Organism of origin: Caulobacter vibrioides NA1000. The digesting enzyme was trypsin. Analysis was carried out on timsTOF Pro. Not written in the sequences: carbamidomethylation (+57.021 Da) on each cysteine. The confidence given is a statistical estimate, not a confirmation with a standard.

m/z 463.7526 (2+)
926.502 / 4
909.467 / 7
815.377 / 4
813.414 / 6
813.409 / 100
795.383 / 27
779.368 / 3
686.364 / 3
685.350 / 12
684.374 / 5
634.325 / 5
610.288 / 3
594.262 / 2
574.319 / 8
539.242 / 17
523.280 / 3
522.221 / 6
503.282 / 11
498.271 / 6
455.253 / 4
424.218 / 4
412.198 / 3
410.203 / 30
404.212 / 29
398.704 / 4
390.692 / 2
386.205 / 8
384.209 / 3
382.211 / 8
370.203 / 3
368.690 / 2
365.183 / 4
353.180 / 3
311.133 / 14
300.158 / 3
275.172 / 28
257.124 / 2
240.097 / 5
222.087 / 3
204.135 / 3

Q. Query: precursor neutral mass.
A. 925.491 Da, where the mass equals 2 times (m/z − 1.00728).

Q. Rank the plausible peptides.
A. (-17.03)-QAQVLEAGK (confidence 98%)

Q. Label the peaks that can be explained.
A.
204.135  y2
275.172  y3
311.133  b3
386.205  y4-H2O
404.212  y4
410.203  b4
523.280  b5
634.325  b6-H2O

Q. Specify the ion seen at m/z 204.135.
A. Peak at m/z 204.135, assigned y2: the last 2 residues (GK), charge 1+.

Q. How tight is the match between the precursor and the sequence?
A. Calculation gives m/z 463.7507, hence an error of +4.0 ppm.

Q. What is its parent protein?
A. P-type conjugative transfer protein TrbJ (B7Z12_00685, A0A258DEW5), residues 222 to 230.

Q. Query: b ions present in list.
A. b3, b4 and b5.